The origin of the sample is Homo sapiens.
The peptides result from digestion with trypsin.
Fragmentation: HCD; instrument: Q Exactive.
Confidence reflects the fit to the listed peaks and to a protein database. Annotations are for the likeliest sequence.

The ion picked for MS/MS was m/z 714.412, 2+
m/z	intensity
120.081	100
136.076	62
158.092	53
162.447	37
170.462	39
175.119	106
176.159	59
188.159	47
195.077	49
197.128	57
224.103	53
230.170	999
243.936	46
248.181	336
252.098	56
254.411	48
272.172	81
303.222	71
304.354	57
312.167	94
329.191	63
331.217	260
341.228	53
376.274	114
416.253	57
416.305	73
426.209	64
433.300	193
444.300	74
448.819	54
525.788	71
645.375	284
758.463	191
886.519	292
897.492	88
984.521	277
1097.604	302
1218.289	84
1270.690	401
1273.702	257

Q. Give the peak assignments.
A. 175.119 is y(1) +R, 272.172 is y(2) +P, 329.191 is y(3) +G, 897.492 is y(9), 984.521 is y(10) +S, 1097.604 is y(11) +L, 331.217 is b(1) +[+229.1629]-T, 444.300 is b(2) +L, 645.375 is b(5) +SGG, 758.463 is b(6) +I, 886.519 is b(7) +Q, 158.092 is y(1)-NH3, 312.167 is y(3)-NH3, 426.209 is y(4)-NH3, 303.222 is a(1), 416.305 is a(2), 230.170 is cleaved tag

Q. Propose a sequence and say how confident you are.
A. {"[+229.1629]-TLSGGIQVNGPR": "near certain"}

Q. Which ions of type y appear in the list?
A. y1, y2, y3, y9, y10 and y11.

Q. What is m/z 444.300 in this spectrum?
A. m/z 444.300 represents b(2), namely the first 2 residues (TL), charge 1+.

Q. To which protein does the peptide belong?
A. Guanylate-binding protein 1 (GBP1, P32455), residues 281 to 292.

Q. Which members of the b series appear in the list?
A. b1, b2, b5, b6 and b7.